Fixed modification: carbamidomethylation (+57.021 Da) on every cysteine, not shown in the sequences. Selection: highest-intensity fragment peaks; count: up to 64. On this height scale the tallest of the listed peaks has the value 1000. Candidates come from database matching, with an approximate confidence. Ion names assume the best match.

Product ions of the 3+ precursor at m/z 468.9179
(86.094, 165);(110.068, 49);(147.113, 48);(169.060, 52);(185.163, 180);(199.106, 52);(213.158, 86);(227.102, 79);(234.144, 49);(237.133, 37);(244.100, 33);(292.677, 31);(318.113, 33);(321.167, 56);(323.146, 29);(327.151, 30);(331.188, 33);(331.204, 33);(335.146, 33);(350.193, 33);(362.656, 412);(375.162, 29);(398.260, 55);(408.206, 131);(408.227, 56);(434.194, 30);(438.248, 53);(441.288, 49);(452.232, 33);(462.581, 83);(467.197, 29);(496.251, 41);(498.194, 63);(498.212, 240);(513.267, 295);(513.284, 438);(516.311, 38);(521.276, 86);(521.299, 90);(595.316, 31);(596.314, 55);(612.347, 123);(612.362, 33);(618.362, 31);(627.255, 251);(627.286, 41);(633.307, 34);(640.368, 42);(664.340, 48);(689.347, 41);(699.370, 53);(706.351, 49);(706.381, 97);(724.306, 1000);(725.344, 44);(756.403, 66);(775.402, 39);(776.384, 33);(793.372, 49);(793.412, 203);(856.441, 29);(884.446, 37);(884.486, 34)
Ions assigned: 147.113 y1 +K; 234.144 y2 +S; 408.206 y4 +SS; 521.299 y5 +L; 706.381 y7 +GQ; 793.412 y8 +S; 513.284 b4; 612.347 b5 +V; 699.370 b6 +S; 350.193 b6^2; 756.403 b7 +G; 884.446 b8 +Q; 689.347 y7-17; 775.402 y8-18; 776.384 y8-17; 496.251 b4-17; 595.316 b5-17; 86.094 imm L/I
Top candidate: RLQDVSGQLSSSK
Conf.: 0.99
Calculated monoisotopic mass: 1403.7369 Da | Error: -3.5 ppm | Explained intensity: 29% | Bond coverage: 8 of 12 | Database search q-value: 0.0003 | Order not shown by the fragments: R1-D4

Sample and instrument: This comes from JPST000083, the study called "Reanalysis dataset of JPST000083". Species of origin: Homo sapiens. The sample: strain: 414C2 induced pluripotent stem cell line; material: cells. Cleaved with trypsin. Mass spectrometer used: TripleTOF 5600.